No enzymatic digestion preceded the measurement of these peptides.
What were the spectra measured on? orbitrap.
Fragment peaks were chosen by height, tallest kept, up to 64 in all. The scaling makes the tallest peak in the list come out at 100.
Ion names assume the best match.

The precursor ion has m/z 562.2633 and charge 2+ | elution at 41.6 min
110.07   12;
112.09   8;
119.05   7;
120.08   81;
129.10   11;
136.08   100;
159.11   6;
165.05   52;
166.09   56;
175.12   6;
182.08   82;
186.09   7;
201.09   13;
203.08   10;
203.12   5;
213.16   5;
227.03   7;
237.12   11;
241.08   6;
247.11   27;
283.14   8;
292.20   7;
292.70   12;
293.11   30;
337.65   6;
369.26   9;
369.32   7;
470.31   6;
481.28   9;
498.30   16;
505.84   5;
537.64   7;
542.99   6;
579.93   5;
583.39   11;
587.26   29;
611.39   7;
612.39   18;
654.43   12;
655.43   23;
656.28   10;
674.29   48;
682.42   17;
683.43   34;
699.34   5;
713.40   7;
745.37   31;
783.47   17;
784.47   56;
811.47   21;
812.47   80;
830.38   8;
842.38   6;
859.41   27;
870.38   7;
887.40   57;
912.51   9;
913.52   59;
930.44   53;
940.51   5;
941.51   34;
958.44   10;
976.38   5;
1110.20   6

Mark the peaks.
[(166.09, "y1"), (237.12, "y2"), (587.26, "b5"), (674.29, "b6"), (337.65, "b6++"), (830.38, "b8"), (887.40, "b9"), (958.44, "b10"), (656.28, "b6-H2O"), (859.41, "a9"), (930.44, "a10"), (186.09, "int GGA"), (112.09, "imm R-NH3"), (120.08, "imm F")]

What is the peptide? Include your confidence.
RPMSDSVGGAF
How sure: 99%
Alternative assignments: nothing close